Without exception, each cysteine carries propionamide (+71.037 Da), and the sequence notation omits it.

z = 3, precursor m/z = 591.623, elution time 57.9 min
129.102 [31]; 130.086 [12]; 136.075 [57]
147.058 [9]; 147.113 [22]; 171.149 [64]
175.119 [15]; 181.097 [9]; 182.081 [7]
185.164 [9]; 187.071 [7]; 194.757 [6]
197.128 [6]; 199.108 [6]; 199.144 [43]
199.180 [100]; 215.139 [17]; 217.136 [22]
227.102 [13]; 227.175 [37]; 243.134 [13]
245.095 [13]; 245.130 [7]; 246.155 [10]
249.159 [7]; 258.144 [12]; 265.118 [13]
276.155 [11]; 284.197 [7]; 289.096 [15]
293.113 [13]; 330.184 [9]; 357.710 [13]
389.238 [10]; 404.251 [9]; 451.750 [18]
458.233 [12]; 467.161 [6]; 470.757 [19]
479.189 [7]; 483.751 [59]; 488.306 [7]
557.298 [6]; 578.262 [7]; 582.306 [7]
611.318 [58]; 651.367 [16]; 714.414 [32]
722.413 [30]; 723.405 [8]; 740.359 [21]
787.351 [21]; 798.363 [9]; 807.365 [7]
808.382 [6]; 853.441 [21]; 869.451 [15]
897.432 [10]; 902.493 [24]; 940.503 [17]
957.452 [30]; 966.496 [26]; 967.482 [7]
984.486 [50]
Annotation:
m/z 199.180: a2
m/z 483.751: y8²⁺
m/z 136.075: immonium Y
m/z 227.175: b2
m/z 129.102: y1-H2O
m/z 722.413: y6
m/z 966.496: y8
m/z 902.493: y8-CH4SO
m/z 147.113: y1
m/z 451.750: y8-CH4SO²⁺
m/z 651.367: y5
m/z 869.451: y7
m/z 130.086: y1-NH3
m/z 258.144: y2-H2O
m/z 276.155: y2
m/z 389.238: y3
m/z 488.306: y4
m/z 578.262: internal PM(+15.99)AYV
m/z 807.365: b6
m/z 467.161: internal YEC
Proposed peptides:
#1 LLYECNPM(+15.99)AYVIEK (very high)
Molecular formula: C80H125N17O24S2; Matched intensity: 42%; Bonds covered: 9 of 13; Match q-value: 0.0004; Residues the ladder does not order: Y3-N6
Probably co-isolated: VVMIEPGYFK (2+, m/z 591.82): b2 199.144, b3 330.184, y5 611.318, y6 740.359, y7 853.441, y8 984.486

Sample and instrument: In terms of species, the sample is from Bos taurus. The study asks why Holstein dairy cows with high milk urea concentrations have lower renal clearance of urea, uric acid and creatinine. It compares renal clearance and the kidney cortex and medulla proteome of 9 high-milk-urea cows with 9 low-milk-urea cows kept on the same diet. Experimental condition: strain: German Holstein; material: kidney cortex and medulla; medium: total mixed ration, 15% crude protein. The digesting enzyme was trypsin. Instrument of acquisition: Q Exactive HF.